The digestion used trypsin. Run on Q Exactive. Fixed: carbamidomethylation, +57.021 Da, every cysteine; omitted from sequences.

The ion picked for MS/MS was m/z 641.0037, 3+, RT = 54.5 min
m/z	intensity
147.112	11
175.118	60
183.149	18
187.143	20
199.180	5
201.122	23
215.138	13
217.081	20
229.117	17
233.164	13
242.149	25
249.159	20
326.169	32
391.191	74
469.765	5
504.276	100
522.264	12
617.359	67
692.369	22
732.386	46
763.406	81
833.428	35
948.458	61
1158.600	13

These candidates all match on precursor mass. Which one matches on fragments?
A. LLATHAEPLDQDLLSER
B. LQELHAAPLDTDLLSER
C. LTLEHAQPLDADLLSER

B, namely LQELHAAPLDTDLLSER. b and y ions matched: 5 for A, 11 for B and 6 for C.

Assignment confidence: confident
Peak assignments: 175.118: y_1; 391.191: y_3; 504.276: y_4; 617.359: y_5; 732.386: y_6; 833.428: y_7; 948.458: y_8; 1158.600: y_10; 242.149: b_2; 692.369: b_6; 763.406: b_7; 522.264: y_9-H2O^2+; 201.122: internal LS; 217.081: internal DT; 229.117: internal LD; 326.169: internal PLD